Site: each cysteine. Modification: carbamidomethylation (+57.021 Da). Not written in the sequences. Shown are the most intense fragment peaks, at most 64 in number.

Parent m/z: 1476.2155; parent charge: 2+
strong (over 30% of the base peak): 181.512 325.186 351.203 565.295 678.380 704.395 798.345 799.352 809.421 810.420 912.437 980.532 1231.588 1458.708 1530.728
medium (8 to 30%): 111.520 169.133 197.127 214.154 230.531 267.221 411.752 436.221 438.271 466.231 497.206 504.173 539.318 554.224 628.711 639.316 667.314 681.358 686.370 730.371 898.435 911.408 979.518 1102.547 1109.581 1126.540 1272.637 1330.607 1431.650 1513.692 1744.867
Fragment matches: 704.395 y6, 730.371 b7, 1102.547 b10, 1231.588 b11, 1431.650 b13, 1530.728 b14, 1744.867 b16, 1513.692 b14-NH3
ID: LSQTSNVDKEEEAVTIEMNEPVQLTF, strong
Monoisotopic mass: 2950.4117 Da
Mass error: +1.6 ppm
Bonds covered: 7 of 25
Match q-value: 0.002
Taxon: Homo sapiens

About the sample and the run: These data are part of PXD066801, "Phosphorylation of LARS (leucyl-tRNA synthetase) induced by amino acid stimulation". The sample originates from Homo sapiens. The sample: strain: HEK293T; material: cells; genotype: overexpression of FLAG-tagged LARS; extract: anti-FLAG affinity purification, in-gel digest of LARS band. Protein cleavage by trypsin. Source instrument: Orbitrap Eclipse.